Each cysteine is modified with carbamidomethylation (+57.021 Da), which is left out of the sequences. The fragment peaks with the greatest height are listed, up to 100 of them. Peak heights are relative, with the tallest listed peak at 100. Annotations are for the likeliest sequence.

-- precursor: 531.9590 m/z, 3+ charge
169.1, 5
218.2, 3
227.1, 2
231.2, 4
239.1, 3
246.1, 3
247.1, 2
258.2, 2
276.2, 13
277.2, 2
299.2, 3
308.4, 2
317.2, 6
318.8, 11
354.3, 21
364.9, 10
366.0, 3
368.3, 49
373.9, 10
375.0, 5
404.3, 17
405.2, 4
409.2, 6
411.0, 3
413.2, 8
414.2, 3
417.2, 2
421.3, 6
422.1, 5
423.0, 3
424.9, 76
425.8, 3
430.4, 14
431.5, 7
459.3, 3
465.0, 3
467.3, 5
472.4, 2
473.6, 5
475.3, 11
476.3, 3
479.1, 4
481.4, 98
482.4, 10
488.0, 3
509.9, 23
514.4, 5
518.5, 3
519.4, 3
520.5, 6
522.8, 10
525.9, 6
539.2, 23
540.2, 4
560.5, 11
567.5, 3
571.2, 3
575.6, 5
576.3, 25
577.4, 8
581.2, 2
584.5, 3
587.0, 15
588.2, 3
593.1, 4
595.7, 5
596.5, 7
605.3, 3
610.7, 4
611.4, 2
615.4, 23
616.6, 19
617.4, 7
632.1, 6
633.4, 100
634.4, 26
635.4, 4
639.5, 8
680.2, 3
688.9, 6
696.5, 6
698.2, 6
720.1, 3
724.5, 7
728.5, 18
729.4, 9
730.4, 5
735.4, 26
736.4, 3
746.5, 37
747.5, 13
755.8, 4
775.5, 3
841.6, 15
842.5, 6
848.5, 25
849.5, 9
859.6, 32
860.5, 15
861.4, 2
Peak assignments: {"218.2": "y2 +AK", "404.3": "y4 +SV", "475.3": "y5 +A", "576.3": "y6 +T", "633.4": "y7 +G", "746.5": "y8 +I", "373.9": "y8^2", "859.6": "y9 +L", "430.4": "y9^2", "354.3": "b3 +HES", "539.2": "b5 +GQ", "318.8": "b6^2 +P", "735.4": "b7 +V", "368.3": "b7^2", "848.5": "b8 +L", "424.9": "b8^2", "481.4": "b9^2 +I", "509.9": "b10^2 +G", "560.5": "b11^2 +T", "615.4": "y7-18", "364.9": "y8-18^2", "841.6": "y9-18", "587.0": "b12-18^2", "405.2": "y4 isotope", "476.3": "y5 isotope", "540.2": "b5 isotope", "577.4": "y6 isotope", "634.4": "y7 isotope", "736.4": "b7 isotope", "747.5": "y8 isotope", "849.5": "b8 isotope", "860.5": "y9 isotope"}
Suggested sequence: HESGQPVLIGTASVAK, very strong, 99%
Precursor error: +1.8 ppm
Intensity explained: 70%
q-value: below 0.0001
Protein match: Protein translocase subunit SecA (secA, U1GM93)
Residues: 426-441
Taxon: Cutibacterium granulosum

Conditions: Source organism: Cutibacterium granulosum DSM 20700. Enzymatic digestion was performed using trypsin. Data were collected with CID fragmentation on Orbitrap Fusion Lumos. Low-resolution MS/MS; allow 0.5 m/z on fragment masses.